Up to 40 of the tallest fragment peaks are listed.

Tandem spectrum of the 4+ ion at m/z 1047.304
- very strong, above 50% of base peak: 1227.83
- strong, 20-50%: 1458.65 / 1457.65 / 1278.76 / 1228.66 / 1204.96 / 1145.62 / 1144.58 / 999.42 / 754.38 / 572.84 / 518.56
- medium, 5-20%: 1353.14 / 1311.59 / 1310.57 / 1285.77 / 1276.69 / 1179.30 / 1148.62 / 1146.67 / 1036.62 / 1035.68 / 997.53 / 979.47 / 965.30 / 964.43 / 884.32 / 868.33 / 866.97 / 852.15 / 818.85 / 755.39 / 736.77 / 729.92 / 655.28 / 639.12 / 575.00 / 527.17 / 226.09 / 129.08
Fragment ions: 129.08 (y1-H2O) | 518.56 (b10^2) | 572.84 (y9^2) | 575.00 (b11^2) | 639.12 (b12^2) | 655.28 (b6) | 754.38 (b7) | 755.39 (b7+i) | 818.85 (y21^3) | 866.97 (b16^2) | 964.43 (b9) | 999.42 (b19-H2O^2) | 1035.68 (b10) | 1036.62 (b10+i) | 1144.58 (y9) | 1145.62 (y9+i) | 1148.62 (b11) | 1179.30 (y20^2) | 1227.83 (y21^2) | 1276.69 (b12) | 1457.65 (y12) | 1458.65 (y12+i)
Best candidate: SPQDKVVPIAIQLNQTPGEENPIFLPTDPKWDWTLAK (confidence 90%)
Modifications: none | Bonds covered: 10 of 36 | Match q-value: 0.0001 | Residues whose order the peaks leave open: S1-V6, P8-I9, L13-T16, G18-L25, P26-D28, P29-K37

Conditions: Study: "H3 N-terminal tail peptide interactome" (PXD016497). The sample was obtained from Xenopus laevis. Sample details: material: egg extract; extract: biotinylated H3.3 N-terminal tail peptide pull-down, streptavidin beads. Proteolysis: trypsin. Acquired on Orbitrap Fusion with HCD. Fragment tolerance: 0.5 m/z.